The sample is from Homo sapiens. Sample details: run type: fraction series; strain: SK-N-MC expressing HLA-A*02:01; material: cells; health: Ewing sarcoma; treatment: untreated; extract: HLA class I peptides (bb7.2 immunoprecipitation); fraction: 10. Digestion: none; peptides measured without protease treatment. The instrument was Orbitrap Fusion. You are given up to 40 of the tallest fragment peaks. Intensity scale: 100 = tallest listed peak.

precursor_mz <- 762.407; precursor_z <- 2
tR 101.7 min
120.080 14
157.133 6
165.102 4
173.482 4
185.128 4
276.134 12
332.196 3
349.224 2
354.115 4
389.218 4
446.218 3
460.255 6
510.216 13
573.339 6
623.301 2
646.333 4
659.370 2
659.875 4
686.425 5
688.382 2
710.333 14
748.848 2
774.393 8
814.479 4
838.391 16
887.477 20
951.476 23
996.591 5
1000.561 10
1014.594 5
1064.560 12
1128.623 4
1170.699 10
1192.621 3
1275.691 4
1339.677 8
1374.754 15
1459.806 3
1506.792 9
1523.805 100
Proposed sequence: AIFQIIQSIRM[Oxidation]GM - 0.95
PTMs: oxidation on M11
Elemental formula: C67H114N18O18S2
Intensity explained: 92%
Order not shown by the fragments: A1-I2
Ions assigned: 1523.805 -> p, 951.476 -> y8, 887.477 -> y8-64, 838.391 -> y7, 1374.754 -> b12, 710.333 -> y6, 120.080 -> immonium F, 510.216 -> y4, 276.134 -> internal FQ, 1064.560 -> y9, 1000.561 -> y9-64, 1170.699 -> b10, 774.393 -> y7-64, 1339.677 -> y11, 573.339 -> b5, 157.133 -> a2, 460.255 -> b4, 1014.594 -> b9, 996.591 -> b9-18, 686.425 -> b6, 389.218 -> internal IFQ, 354.115 -> y3, 646.333 -> y6-64, 1275.691 -> y11-64, 185.128 -> b2, 1128.623 -> y10-64, 814.479 -> b7, 1192.621 -> y10, 446.218 -> y4-64, 332.196 -> b3, 623.301 -> y5, 659.370 -> b11^2+